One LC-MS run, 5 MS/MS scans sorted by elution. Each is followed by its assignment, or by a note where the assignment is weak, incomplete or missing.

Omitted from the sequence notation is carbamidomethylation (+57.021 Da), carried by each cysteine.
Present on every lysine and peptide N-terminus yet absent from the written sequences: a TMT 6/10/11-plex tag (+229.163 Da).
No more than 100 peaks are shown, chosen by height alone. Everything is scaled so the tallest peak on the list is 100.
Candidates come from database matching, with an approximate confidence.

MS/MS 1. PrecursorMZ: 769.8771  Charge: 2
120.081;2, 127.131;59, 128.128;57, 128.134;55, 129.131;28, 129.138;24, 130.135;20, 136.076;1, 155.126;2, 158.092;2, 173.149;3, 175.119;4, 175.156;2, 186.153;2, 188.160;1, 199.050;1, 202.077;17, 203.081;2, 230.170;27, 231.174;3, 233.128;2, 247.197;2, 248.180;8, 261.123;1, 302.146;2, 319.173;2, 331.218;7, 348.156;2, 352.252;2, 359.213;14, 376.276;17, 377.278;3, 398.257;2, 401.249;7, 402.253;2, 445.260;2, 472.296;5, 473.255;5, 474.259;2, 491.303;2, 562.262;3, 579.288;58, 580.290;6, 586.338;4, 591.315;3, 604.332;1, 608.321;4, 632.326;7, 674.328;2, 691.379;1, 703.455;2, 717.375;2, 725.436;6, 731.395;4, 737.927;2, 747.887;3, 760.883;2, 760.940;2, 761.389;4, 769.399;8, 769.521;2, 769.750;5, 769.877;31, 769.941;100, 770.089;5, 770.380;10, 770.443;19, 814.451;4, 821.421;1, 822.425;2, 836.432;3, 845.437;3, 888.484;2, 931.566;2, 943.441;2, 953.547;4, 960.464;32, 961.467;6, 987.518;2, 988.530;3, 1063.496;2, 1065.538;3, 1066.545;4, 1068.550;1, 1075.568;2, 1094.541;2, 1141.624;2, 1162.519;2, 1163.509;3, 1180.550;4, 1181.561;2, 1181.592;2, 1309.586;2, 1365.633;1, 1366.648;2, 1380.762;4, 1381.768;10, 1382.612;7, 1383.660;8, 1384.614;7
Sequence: ELCVNDPYSGR (0.95)
Calculated mass: 1537.7398 Da
Peak identities: tag reporter at 127.131; tag reporter at 128.128; tag reporter at 128.134; tag reporter at 129.131; tag reporter at 129.138; tag reporter at 130.135; imm(Y) at 136.076; y1-NH3 at 158.092; y1 at 175.119; whole tag at 230.170; whole tag isotope at 231.174; y3-NH3 at 302.146; y3 at 319.173; a1 at 331.218; internal-PYS at 348.156; b1 at 359.213; b2 at 472.296; y5-NH3 at 562.262; y5 at 579.288; y5 isotope at 580.290; a3 at 604.332; b3 at 632.326; b4 at 731.395; prec++ at 769.877; prec++ isotope at 770.380; b5 at 845.437; b6-NH3 at 943.441; b6 at 960.464; b6 isotope at 961.467; y10-H2O at 1162.519; y10-NH3 at 1163.509; y10 at 1180.550; y10 isotope at 1181.561

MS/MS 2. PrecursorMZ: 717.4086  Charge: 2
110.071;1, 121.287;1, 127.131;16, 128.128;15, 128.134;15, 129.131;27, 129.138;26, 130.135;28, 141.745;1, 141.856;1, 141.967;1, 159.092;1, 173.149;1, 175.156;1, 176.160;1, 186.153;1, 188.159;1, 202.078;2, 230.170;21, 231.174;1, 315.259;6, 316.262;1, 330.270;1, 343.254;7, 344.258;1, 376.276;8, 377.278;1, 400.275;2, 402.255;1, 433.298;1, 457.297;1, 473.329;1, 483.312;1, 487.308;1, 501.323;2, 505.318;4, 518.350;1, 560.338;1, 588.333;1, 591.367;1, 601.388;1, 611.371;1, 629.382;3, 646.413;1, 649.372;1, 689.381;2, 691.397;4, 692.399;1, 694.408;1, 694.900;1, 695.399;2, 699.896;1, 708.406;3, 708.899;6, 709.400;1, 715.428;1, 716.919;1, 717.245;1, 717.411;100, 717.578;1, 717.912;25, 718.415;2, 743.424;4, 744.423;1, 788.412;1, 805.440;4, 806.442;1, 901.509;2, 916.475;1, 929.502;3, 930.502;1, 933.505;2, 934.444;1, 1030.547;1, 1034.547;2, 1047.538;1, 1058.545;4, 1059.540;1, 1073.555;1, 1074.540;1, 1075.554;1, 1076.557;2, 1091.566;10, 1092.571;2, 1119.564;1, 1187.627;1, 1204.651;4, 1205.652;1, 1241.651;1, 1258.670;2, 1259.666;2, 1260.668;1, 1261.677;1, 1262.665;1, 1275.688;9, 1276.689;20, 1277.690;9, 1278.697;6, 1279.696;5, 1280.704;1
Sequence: IGTQNWEK (0.60); else LGTQNWEK (0.35)
Peak identities for the leading candidate: tag reporter at 127.131; tag reporter at 128.128; tag reporter at 128.134; tag reporter at 129.131; tag reporter at 129.138; tag reporter at 130.135; imm(W) at 159.092; whole tag at 230.170; whole tag isotope at 231.174; a1 at 315.259; a1 isotope at 316.262; b1 at 343.254; b1 isotope at 344.258; y1 at 376.276; y1 isotope at 377.278; b2 at 400.275; a3 at 473.329; b3-H2O at 483.312; y2-H2O at 487.308; b3 at 501.323; y2 at 505.318; a4 at 601.388; b4-H2O at 611.371; b4 at 629.382; y3 at 691.397; y3 isotope at 692.399; prec-H2O++ at 708.406; prec-NH3++ at 708.899; prec-NH3++ isotope at 709.400; a5 at 715.428; prec++ at 717.411; prec++ isotope at 717.912; prec++ 2nd isotope at 718.415; b5 at 743.424; b5 isotope at 744.423; y4-NH3 at 788.412; y4 at 805.440; y4 isotope at 806.442; a6 at 901.509; y5-NH3 at 916.475; b6 at 929.502; b6 isotope at 930.502; y5 at 933.505; a7 at 1030.547; y6 at 1034.547; b7 at 1058.545; b7 isotope at 1059.540; y7-H2O at 1073.555; y7-NH3 at 1074.540; y7 at 1091.566; y7 isotope at 1092.571

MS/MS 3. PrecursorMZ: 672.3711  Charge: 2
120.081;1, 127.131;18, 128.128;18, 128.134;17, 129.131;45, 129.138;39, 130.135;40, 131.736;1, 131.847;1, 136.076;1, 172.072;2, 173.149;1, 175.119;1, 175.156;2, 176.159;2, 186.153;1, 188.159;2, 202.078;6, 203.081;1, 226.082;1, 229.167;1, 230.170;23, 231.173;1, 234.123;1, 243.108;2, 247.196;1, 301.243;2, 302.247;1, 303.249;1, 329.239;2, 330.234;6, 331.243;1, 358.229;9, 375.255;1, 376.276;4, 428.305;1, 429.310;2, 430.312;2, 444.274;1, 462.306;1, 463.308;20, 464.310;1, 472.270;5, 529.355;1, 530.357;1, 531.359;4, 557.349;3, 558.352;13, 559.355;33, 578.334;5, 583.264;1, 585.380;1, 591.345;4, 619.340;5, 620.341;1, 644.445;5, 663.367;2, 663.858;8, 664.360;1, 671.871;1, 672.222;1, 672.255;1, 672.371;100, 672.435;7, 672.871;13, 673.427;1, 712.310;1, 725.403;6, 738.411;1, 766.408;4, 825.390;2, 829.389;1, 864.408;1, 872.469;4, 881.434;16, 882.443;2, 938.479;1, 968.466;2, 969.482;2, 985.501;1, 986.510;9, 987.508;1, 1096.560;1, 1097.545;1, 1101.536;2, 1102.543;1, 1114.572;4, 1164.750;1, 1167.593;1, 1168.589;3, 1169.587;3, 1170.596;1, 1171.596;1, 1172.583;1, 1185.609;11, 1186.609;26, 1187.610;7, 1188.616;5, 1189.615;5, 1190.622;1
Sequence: QNFFDSK (0.90)
Calculated mass: 1342.7287 Da
Peak identities: imm(F) at 120.081; tag reporter at 127.131; tag reporter at 128.128; tag reporter at 128.134; tag reporter at 129.131; tag reporter at 129.138; tag reporter at 130.135; whole tag at 230.170; whole tag isotope at 231.173; a1 at 330.234; b1 at 358.229; y1 at 376.276; a2 at 444.274; y2 at 463.308; y2 isotope at 464.310; b2 at 472.270; y3 at 578.334; a3 at 591.345; b3 at 619.340; b3 isotope at 620.341; prec-H2O++ at 663.367; prec-NH3++ at 663.858; prec-NH3++ isotope at 664.360; prec++ at 672.371; prec++ isotope at 672.871; y4 at 725.403; a4 at 738.411; b4 at 766.408; b5-NH3 at 864.408; y5 at 872.469; b5 at 881.434; b5 isotope at 882.443; b6 at 968.466; y6-NH3 at 969.482; y6 at 986.510; y6 isotope at 987.508

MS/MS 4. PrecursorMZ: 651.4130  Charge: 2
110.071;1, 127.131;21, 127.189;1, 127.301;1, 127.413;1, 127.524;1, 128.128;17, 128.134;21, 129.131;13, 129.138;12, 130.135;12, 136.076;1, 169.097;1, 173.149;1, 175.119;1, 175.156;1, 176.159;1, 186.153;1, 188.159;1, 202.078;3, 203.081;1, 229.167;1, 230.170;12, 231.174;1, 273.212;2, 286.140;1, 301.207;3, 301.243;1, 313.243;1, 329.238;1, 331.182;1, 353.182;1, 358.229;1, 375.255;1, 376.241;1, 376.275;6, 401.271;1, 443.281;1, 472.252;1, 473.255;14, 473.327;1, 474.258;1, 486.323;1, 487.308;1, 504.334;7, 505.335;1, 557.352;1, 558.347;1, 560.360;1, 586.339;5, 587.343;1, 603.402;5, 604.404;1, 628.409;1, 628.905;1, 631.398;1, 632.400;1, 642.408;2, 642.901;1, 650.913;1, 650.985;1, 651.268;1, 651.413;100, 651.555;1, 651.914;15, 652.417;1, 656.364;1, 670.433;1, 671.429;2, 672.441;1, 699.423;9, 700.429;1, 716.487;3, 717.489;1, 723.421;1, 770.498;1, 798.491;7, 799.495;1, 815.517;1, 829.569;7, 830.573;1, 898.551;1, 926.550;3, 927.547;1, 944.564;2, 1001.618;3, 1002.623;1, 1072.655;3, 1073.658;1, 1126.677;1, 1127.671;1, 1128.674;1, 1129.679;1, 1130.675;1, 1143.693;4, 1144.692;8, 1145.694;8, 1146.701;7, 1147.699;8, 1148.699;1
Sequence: AGDLLVQK (0.95)
Calculated mass: 1300.8120 Da
Peak identities: tag reporter at 127.131; tag reporter at 128.128; tag reporter at 128.134; tag reporter at 129.131; tag reporter at 129.138; tag reporter at 130.135; whole tag at 230.170; whole tag isotope at 231.174; a1 at 273.212; internal-GDL at 286.140; b1 at 301.207; b2 at 358.229; y1 at 376.275; b3 at 473.255; b3 isotope at 474.258; y2-H2O at 486.323; y2-NH3 at 487.308; y2 at 504.334; y2 isotope at 505.335; a4 at 558.347; b4 at 586.339; b4 isotope at 587.343; y3 at 603.402; y3 isotope at 604.404; prec-H2O++ at 642.408; prec-NH3++ at 642.901; prec++ at 651.413; prec++ isotope at 651.914; prec++ 2nd isotope at 652.417; a5 at 671.429; b5 at 699.423; b5 isotope at 700.429; y4 at 716.487; y4 isotope at 717.489; a6 at 770.498; b6 at 798.491; b6 isotope at 799.495; y5 at 829.569; y5 isotope at 830.573; a7 at 898.551; b7 at 926.550; b7 isotope at 927.547; y7 at 1001.618; y7 isotope at 1002.623

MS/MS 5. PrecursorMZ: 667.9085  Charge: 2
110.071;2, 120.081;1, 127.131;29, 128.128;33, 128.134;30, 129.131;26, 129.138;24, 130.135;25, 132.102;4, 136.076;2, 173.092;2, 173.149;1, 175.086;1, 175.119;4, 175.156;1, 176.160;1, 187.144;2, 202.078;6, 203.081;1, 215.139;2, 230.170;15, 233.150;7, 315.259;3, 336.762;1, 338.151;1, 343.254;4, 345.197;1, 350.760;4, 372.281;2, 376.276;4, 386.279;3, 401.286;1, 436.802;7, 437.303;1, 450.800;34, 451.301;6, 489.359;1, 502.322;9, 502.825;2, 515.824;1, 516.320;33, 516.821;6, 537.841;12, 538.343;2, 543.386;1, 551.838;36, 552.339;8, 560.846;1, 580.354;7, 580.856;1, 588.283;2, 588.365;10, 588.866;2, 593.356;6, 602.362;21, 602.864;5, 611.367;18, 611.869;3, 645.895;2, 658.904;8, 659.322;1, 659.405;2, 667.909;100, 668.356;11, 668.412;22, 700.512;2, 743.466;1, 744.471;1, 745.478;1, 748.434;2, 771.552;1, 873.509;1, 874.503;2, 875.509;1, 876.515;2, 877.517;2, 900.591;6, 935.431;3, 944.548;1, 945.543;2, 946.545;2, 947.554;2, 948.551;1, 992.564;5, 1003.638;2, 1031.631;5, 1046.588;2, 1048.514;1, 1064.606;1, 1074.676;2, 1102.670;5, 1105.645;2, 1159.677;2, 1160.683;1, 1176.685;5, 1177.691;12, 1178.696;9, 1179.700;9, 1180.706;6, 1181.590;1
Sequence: IKAEMATI (0.90)
Calculated mass: 1333.8045 Da
Peak identities: tag reporter at 127.131; tag reporter at 128.128; tag reporter at 128.134; tag reporter at 129.131; tag reporter at 129.138; tag reporter at 130.135; y1 at 132.102; internal-AT at 173.092; y2-H2O at 215.139; whole tag at 230.170; y2 at 233.150; a1 at 315.259; b1 at 343.254; b4++ at 450.800; b4++ isotope at 451.301; b5++ at 516.320; b5++ isotope at 516.821; b6++ at 551.838; b6++ isotope at 552.339; b7-H2O++ at 593.356; b7++ at 602.362; b7++ isotope at 602.864; prec-H2O++ at 658.904; prec-H2O++ isotope at 659.405; prec++ at 667.909; prec++ isotope at 668.412; b2 at 700.512; b3 at 771.552; b4 at 900.591; y7 at 992.564; a5 at 1003.638; b5 at 1031.631; a6 at 1074.676; b6 at 1102.670

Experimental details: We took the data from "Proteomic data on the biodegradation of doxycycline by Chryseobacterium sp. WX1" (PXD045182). Taxonomy: Chryseobacterium sp. P567. The proteins were cleaved with trypsin. Measured on Orbitrap Exploris 480 (HCD).